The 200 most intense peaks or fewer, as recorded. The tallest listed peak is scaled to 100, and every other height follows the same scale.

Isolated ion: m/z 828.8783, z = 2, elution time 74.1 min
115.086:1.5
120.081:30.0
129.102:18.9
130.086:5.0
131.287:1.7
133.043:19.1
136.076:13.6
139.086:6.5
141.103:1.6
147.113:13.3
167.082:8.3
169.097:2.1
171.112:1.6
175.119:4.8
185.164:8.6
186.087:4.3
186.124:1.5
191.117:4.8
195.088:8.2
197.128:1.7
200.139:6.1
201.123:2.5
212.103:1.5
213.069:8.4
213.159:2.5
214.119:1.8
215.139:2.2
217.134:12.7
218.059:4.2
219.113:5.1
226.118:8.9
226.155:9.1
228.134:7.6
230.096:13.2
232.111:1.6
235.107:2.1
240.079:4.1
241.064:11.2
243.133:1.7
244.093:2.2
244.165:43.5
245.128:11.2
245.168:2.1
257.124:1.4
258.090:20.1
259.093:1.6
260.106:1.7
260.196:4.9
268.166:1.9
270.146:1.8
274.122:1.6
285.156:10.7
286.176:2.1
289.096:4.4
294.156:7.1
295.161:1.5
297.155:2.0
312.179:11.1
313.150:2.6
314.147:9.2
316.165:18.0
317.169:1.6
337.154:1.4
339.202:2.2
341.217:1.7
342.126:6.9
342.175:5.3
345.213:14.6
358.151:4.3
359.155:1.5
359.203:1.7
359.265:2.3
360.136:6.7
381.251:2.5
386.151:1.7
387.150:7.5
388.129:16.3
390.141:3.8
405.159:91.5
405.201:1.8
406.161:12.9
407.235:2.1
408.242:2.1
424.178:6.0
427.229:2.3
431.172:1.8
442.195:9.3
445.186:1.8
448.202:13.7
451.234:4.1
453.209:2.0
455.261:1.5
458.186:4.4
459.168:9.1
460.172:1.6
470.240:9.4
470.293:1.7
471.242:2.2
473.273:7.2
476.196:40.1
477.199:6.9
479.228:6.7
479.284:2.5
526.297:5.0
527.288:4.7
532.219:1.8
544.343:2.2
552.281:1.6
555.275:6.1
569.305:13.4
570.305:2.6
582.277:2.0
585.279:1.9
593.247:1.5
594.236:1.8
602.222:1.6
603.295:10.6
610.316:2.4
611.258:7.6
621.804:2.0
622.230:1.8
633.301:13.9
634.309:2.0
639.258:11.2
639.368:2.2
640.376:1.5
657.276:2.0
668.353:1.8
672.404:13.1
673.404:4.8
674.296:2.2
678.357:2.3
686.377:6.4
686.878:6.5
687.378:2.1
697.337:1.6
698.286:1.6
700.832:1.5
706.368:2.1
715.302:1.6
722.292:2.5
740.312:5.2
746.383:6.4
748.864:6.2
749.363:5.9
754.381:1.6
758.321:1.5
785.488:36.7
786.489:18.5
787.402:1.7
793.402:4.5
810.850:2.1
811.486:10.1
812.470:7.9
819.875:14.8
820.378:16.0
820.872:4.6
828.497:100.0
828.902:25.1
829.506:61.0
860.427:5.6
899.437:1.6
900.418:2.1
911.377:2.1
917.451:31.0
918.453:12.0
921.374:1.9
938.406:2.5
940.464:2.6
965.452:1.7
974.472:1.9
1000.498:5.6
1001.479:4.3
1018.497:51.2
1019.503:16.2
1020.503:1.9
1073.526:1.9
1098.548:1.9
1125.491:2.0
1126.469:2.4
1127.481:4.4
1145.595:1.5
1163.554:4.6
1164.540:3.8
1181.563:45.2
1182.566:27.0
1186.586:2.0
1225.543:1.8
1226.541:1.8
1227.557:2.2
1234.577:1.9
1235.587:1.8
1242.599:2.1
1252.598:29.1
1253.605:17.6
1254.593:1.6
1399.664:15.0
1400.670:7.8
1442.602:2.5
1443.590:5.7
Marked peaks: [(147.113, "y1 +K"), (244.165, "y2 +P"), (345.213, "y3 +T"), (473.273, "y4 +Q"), (633.301, "y5 +C(cam)"), (746.383, "y6 +L"), (860.427, "y7 +N"), (917.451, "y8 +G"), (1018.497, "y9 +T"), (1181.563, "y10 +Y"), (1252.598, "y11 +A"), (1399.664, "y12 +F"), (748.864, "y13^2 +P"), (258.090, "b2 +C(cam)P"), (405.159, "b3 +F"), (476.196, "b4 +A"), (639.258, "b5 +Y"), (740.312, "b6 +T"), (911.377, "b8 +GN"), (129.102, "y1-H2O"), (130.086, "y1-NH3"), (226.155, "y2-H2O"), (455.261, "y4-H2O"), (899.437, "y8-H2O"), (900.418, "y8-NH3"), (1001.479, "y9-NH3"), (1163.554, "y10-H2O"), (1164.540, "y10-NH3"), (582.277, "y10-H2O^2"), (1234.577, "y11-H2O"), (240.079, "b2-H2O"), (387.150, "b3-H2O"), (458.186, "b4-H2O"), (722.292, "b6-H2O"), (133.043, "a1"), (230.096, "a2"), (448.202, "a4"), (819.875, "precursor-H2O^2"), (191.117, "internal-FA-CO"), (200.139, "internal-NL-CO"), (217.134, "internal-PF-CO"), (219.113, "internal-FA"), (228.134, "internal-NL"), (235.107, "internal-AY"), (245.128, "internal-PF"), (274.122, "internal-LC(cam)"), (285.156, "internal-GNL"), (289.096, "internal-C(cam)Q"), (316.165, "internal-PFA"), (390.141, "internal-C(cam)QT"), (445.186, "internal-GNLC(cam)"), (479.228, "internal-PFAY"), (120.081, "F immonium"), (136.076, "Y immonium"), (245.168, "y2 iso1"), (259.093, "b2 iso1"), (317.169, "internal-PFA iso1"), (406.161, "b3 iso1"), (477.199, "b4 iso1"), (634.309, "y5 iso1"), (749.363, "y13^2 iso1"), (820.378, "precursor-H2O^2 iso1"), (918.453, "y8 iso1"), (1019.503, "y9 iso1"), (1020.503, "y9 iso2"), (1182.566, "y10 iso1"), (1235.587, "y11-H2O iso1"), (1253.605, "y11 iso1"), (1400.670, "y12 iso1")]
Candidates, best first:
1. C(cam)PFAYTGNLC(cam)QTPK: firm
PTMs: carbamidomethylation on C1 and carbamidomethylation on C10
Molecular formula: C72H109N19O22S2
Calculated monoisotopic mass: 1655.7436 Da
Share of listed intensity explained: 55%
Bond coverage: 13 of 13
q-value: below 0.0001
Protein's organism: Nematostella vectensis
Precursor neutral mass: 1655.742 Da
Residues the ladder does not order: none

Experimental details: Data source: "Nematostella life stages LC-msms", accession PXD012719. Material from Nematostella vectensis was analysed. Digested with trypsin. The spectra come from Q Exactive, and fragmentation was by HCD.